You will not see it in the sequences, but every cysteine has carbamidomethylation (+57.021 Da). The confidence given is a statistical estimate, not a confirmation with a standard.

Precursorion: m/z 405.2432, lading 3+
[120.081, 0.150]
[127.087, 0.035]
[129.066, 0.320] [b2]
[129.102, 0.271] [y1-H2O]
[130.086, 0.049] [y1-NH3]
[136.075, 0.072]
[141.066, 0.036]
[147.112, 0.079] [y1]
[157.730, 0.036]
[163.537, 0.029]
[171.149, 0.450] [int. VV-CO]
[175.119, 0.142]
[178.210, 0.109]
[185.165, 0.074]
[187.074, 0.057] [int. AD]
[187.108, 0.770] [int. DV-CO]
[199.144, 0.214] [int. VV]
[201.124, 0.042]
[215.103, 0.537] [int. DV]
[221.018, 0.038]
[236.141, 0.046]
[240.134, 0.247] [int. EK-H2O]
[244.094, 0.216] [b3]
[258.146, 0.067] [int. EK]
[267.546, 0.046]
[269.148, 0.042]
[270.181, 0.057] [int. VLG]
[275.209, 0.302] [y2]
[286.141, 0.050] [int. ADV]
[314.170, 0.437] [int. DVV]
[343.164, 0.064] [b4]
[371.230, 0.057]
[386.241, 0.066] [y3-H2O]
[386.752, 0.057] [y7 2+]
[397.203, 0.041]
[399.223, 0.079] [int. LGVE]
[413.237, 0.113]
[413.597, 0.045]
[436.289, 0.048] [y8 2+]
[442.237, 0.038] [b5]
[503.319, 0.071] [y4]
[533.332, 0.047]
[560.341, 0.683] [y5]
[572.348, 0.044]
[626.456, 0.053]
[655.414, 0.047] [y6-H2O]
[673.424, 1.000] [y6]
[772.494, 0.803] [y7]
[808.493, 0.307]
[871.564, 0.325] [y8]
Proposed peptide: GADVVVLGVEKK
Match probability: 99%
Formula: C54H96N14O17
Intensity explained: 82%
Bond coverage: 9 of 11
Measured neutral mass: 1212.708 Da

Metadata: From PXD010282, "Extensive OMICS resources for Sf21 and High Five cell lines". The study covers Spodoptera frugiperda and Trichoplusia ni. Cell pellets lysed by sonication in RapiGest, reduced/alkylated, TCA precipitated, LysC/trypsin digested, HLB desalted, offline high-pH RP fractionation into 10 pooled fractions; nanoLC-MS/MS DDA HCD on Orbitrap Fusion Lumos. Digestion of the proteins employed trypsin. Fragment m/z values are singly charged equivalents where a charge could be assigned, and as recorded otherwise.